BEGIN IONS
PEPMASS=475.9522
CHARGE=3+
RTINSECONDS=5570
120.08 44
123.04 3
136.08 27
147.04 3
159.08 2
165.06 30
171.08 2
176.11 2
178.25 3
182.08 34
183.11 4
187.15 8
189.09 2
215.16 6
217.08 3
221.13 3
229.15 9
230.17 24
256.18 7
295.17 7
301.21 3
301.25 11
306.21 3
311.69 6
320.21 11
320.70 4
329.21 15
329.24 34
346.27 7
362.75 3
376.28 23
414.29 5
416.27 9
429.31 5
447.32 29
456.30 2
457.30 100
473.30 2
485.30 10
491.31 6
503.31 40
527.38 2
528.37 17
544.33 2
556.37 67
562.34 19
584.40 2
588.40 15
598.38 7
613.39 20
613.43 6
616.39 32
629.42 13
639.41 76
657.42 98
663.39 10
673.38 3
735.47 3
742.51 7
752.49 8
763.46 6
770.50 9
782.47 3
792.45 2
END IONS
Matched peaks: 376.28 [y(1)] | 447.32 [y(2)] | 562.34 [y(3)] | 663.39 [y(4)] | 329.24 [b(1)] | 416.27 [b(2)] | 503.31 [b(3)] | 616.39 [b(4)] | 763.46 [b(5)] | 429.31 [y(2)-H2O] | 544.33 [y(3)-H2O] | 792.45 [y(5)-H2O] | 485.30 [b(3)-H2O] | 598.38 [b(4)-H2O] | 301.25 [a(1)] | 588.40 [a(4)] | 735.47 [a(5)] | 120.08 [immonium F] | 230.17 [cleaved tag]
Candidate: [TMT6plex]-VSSLFTDAK[TMT6plex], 0.99
Modifications: a TMT 6/10/11-plex tag on the N-terminus and a TMT 6/10/11-plex tag on K9; Formula: C59[13C]8H110N12[15N]2O19; Monoisotopic mass: 1424.8281 Da; Mass error: +4.7 ppm; Intensity explained: 33%; Organism: Desulfitobacterium hafniense; Stretches of unproven order: none

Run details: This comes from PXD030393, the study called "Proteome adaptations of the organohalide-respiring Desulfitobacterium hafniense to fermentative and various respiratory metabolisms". The biological source of the sample is Desulfitobacterium hafniense DCB-2. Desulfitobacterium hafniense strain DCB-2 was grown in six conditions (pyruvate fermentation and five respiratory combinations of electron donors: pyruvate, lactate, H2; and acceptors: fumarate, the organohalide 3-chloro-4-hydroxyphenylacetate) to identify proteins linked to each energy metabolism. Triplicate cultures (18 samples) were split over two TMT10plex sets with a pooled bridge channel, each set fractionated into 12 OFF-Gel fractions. Recorded for this sample: strain: DCB-2; material: cells; extract: OFF-Gel peptide fraction; fraction: 06. The protease used was trypsin. Peptides were fragmented with HCD and the spectra were recorded on Orbitrap Fusion Lumos.